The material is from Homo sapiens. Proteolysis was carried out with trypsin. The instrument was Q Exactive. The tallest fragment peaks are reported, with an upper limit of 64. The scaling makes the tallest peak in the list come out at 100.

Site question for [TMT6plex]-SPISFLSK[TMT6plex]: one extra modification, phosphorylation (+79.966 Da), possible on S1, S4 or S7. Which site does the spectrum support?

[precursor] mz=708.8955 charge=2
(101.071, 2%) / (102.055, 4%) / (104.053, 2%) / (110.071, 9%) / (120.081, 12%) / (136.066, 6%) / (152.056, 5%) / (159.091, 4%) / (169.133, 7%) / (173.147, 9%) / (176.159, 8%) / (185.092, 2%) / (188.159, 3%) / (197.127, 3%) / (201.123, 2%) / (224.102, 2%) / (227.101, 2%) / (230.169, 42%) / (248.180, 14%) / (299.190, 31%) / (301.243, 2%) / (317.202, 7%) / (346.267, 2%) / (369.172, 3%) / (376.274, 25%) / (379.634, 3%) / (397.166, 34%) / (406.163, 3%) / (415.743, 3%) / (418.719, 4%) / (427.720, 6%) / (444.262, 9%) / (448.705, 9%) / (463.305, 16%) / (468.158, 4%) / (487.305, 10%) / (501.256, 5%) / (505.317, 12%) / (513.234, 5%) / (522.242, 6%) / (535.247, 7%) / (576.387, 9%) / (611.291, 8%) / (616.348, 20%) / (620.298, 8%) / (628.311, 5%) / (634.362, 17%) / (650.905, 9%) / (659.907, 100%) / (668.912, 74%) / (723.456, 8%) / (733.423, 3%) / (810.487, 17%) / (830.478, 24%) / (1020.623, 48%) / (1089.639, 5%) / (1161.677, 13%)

The residue carrying it is S1: [TMT6plex]-S[Phospho]PISFLSK[TMT6plex]. The evidence from b1 at 397.166, y5 at 810.487 and y7 at 1020.623 fits S1 and not S4. b1 at 397.166, y5 at 810.487 and y7 at 1020.623 will fit S1 but will not fit S7.

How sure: 0.99
Marked peaks: 120.081 is immonium F, 230.169 is intact tag, 369.172 is a1, 376.274 is y1, 397.166 is b1, 463.305 is y2, 576.387 is y3, 659.907 is precursor-H3PO4²⁺, 723.456 is y4, 810.487 is y5, 1020.623 is y7